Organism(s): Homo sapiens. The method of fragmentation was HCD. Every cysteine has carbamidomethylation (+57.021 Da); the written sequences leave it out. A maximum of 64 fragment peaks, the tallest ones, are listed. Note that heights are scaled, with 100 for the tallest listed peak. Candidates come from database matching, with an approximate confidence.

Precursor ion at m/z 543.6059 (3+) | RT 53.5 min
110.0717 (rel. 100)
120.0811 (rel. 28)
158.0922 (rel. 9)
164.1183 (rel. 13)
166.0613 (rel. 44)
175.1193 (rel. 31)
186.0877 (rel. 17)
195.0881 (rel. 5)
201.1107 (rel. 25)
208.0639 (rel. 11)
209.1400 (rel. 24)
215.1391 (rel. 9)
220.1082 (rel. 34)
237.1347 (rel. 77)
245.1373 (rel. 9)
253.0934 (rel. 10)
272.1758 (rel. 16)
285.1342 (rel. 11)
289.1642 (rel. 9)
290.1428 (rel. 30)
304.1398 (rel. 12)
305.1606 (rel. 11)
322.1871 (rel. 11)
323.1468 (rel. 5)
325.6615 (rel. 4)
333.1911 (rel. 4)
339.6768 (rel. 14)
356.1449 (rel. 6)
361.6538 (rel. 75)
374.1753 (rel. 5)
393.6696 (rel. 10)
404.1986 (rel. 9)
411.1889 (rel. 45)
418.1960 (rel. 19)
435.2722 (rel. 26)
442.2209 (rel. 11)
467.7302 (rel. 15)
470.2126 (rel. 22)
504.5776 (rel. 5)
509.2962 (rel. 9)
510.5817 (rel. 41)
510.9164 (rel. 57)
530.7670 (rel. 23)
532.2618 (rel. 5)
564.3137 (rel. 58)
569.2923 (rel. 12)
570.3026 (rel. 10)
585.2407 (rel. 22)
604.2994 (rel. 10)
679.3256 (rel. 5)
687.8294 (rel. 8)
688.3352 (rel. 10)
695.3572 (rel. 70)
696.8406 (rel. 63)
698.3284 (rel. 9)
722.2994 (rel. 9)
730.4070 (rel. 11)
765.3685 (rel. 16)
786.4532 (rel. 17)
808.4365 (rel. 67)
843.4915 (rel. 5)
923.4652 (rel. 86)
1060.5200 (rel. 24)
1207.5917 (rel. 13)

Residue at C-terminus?
Arginine (R)

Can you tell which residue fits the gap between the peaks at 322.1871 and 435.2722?
The distance between the peaks is 113.0851, which fits the residue mass of leucine or isoleucine (L/I), 113.0841.

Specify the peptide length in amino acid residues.
A total of 13 residues.

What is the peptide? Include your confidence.
1. VHGQFHDLMELFR | 99%

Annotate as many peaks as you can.
immonium H (110.0717), immonium F (120.0811), y1-NH3 (158.0922), y1 (175.1193), internal GQ (186.0877), internal HG (195.0881), a2 (209.1400), b2 (237.1347), internal HD (253.0934), internal FH (285.1342), y2-NH3 (305.1606), y2 (322.1871), internal HGQ (323.1468), internal LME (374.1753), b7²⁺ (411.1889), y3 (435.2722), b8²⁺ (467.7302), internal HGQF (470.2126), y12³⁺ (510.5817), y12³⁺ isotope (510.9164), y8²⁺ (530.7670), y4 (564.3137), y9²⁺ (604.2994), y11-H2O²⁺ (687.8294), b6-H2O (688.3352), y5 (695.3572), y11²⁺ (696.8406), y12²⁺ (765.3685), y6 (808.4365), y7 (923.4652), y8 (1060.5200), y9 (1207.5917)